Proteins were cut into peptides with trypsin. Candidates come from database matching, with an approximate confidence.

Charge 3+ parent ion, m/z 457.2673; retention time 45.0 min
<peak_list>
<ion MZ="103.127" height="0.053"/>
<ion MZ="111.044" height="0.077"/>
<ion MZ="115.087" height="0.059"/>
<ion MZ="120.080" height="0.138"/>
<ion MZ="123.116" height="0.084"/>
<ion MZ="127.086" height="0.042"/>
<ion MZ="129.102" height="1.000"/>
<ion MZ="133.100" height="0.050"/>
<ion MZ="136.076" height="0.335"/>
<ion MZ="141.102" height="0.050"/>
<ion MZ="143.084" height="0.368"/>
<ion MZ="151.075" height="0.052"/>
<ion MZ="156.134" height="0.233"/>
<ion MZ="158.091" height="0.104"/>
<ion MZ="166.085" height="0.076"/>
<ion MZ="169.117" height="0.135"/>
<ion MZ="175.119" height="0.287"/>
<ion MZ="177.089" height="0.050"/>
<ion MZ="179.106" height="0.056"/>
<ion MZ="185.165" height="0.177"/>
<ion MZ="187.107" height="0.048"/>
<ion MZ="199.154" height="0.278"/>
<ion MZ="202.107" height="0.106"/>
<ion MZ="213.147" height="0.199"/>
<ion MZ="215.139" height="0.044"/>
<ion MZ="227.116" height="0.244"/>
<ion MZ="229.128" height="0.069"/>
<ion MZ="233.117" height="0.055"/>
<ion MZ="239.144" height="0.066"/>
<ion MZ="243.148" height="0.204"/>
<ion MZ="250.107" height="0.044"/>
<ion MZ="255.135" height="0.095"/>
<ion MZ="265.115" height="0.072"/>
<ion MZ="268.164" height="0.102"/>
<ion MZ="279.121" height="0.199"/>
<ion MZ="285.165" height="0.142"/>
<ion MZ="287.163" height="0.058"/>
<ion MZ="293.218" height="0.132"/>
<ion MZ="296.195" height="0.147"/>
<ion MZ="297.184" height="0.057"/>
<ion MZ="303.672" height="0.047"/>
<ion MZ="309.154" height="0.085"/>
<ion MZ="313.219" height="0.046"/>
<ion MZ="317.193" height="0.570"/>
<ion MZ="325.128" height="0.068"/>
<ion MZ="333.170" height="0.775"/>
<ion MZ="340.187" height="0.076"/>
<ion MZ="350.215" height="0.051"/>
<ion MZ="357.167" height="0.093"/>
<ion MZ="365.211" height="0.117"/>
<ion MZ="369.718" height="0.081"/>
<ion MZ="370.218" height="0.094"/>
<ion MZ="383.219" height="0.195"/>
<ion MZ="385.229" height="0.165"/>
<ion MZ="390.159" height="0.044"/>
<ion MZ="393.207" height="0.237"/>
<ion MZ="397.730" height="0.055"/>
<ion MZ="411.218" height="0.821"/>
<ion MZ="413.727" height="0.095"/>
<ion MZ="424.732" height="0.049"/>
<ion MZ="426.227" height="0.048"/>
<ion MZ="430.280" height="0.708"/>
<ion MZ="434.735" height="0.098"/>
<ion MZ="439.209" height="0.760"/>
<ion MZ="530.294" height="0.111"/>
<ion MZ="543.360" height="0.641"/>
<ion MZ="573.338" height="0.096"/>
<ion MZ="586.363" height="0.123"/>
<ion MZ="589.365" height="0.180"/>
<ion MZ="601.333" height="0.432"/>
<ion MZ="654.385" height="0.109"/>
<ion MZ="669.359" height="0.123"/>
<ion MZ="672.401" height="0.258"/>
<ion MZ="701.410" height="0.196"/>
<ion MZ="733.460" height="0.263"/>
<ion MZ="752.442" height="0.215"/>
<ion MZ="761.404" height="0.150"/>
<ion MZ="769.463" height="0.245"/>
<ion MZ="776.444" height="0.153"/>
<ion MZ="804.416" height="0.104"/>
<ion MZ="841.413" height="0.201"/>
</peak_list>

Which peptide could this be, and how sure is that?
APVVAYPELIAAR
Confidence: very high

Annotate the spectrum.
136.076 = immonium Y; 141.102 = a2; 158.091 = y1-NH3; 175.119 = y1; 229.128 = y2-NH3; 268.164 = b3; 296.195 = internal-PVV; 317.193 = y3; 340.187 = internal-PEL; 385.229 = y7 2+; 430.280 = y4; 530.294 = internal-PVVAY; 543.360 = y5; 573.338 = a6; 601.333 = b6; 654.385 = y6-H2O; 672.401 = y6; 769.463 = y7

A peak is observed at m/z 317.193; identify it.
The peak at m/z 317.193 is the ion y3, which here means the last 3 residues (AAR), charge 1+.

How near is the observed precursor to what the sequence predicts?
theoretical_mz=457.2661; error=+2.6 ppm.

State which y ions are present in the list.
y1, y3, y4, y5, y6 and y7.